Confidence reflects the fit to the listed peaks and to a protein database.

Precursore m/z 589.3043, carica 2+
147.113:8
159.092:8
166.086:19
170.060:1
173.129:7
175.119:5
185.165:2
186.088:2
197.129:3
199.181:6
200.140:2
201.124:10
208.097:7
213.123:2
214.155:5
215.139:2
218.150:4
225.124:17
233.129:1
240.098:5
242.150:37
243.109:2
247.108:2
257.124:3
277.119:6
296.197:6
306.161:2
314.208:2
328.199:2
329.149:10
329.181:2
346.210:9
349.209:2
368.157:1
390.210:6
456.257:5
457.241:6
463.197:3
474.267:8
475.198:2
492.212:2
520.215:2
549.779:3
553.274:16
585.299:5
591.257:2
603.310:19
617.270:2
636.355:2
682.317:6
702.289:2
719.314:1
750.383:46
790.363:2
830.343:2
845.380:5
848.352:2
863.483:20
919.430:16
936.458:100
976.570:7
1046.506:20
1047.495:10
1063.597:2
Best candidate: LQWFEQQAK
P(correct): 0.99
Next best: none close
Elemental formula: C55H80N14O15
Monoisotopic mass: 1176.5928 Da
Precursor error: +1.1 ppm
Cleavages seen: 7 of 8
Measured neutral mass: 1176.594 Da
Residues the ladder does not order: L1-Q2
Interpreted peaks: y(1) 147.113 | W immonium 159.092 | y(2)-H2O 200.140 | y(2)-NH3 201.124 | a(2) 214.155 | y(2) 218.150 | b(2)-NH3 225.124 | b(2) 242.150 | int(QQ) 257.124 | int(FE) 277.119 | y(3)-H2O 328.199 | y(3)-NH3 329.181 | y(3) 346.210 | y(4)-H2O 456.257 | y(4)-NH3 457.241 | int(WFE) 463.197 | y(4) 474.267 | y(5)-H2O 585.299 | int(QWFE) 591.257 | y(5) 603.310 | y(6) 750.383 | y(7)-NH3 919.430 | y(7) 936.458 | y(8)-H2O 1046.506 | y(8)-NH3 1047.495

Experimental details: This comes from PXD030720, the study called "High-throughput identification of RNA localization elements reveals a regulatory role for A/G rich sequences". The sample was obtained from Mus musculus. Sample details: material: RNA pull-down eluate from differentiated neuronal cell lysate; extract: desthiobiotinylated RNA affinity purification. Enzyme used for proteolysis: trypsin. Which instrument? Q Exactive HF. These are deconvoluted peaks, so an ion of higher charge, the precursor included, can appear at its 1+ m/z.